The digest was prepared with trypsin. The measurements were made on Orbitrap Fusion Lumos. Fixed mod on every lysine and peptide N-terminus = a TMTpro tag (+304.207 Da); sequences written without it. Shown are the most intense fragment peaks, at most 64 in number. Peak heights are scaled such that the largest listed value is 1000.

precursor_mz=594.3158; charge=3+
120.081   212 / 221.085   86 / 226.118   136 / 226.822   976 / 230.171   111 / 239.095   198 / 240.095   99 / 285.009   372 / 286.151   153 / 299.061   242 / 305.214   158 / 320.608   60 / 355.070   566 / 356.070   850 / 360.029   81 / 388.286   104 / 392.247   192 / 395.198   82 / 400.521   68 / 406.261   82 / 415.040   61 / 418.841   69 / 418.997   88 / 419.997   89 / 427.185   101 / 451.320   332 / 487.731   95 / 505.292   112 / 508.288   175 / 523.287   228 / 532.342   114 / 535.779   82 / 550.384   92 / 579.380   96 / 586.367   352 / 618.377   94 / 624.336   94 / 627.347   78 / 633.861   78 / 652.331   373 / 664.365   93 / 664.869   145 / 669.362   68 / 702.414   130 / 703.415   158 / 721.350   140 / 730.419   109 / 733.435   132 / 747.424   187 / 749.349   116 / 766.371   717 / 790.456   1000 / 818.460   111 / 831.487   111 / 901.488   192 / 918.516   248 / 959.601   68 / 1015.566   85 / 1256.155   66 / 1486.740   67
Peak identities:
ion	m/z
y5	586.367
y6	733.435
y7	790.456
y8	918.516
y9	1015.566
y9^2	508.288
b1	392.247
b2	523.287
b3	652.331
b4	766.371
y2-NH3	286.151
y8-NH3	901.488
b4-NH3	749.349
a3	624.336
imm F	120.081
intact tag	305.214
Suggested sequence: SMENPQGFGLLQR (near certain, 99%)
Formula: C71[13C]7H126N20[15N]2O23S
Intensity explained: 38%
Bonds covered: 8 of 12
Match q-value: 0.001